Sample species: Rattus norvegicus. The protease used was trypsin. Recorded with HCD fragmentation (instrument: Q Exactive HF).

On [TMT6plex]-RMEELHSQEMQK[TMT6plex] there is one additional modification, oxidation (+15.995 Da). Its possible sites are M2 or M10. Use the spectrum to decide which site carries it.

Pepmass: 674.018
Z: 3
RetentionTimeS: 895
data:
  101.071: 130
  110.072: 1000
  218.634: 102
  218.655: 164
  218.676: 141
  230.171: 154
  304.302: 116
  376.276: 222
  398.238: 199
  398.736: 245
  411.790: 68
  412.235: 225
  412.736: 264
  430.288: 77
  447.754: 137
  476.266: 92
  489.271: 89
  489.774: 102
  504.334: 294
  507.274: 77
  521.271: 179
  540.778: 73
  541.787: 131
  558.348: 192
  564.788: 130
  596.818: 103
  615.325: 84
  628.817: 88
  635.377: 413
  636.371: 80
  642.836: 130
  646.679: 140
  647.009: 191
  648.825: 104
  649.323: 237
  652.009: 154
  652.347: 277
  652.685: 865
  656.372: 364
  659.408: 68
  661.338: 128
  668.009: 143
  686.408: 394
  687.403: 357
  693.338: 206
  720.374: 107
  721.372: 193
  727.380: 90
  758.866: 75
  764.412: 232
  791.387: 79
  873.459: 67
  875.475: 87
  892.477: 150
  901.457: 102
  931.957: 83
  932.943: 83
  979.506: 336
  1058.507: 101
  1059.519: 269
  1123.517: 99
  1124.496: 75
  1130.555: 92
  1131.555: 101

The residue carrying it is M2: [TMT6plex]-RM[Oxidation]EELHSQEMQK[TMT6plex]. y3 at 635.377, y4 at 764.412 and y6 at 979.506 can be explained by M2 but not by M10.

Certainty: firm
Peak identities:
376.276: y1
504.334: y2
635.377: y3
764.412: y4
892.477: y5
979.506: y6
615.325: y8++
791.387: b4
521.271: b6++
564.788: b7++
628.817: b8++
693.338: b9++
652.685: precursor-CH4SO+++
668.009: precursor-H2O+++
101.071: immonium Q
110.072: immonium H
230.171: whole tag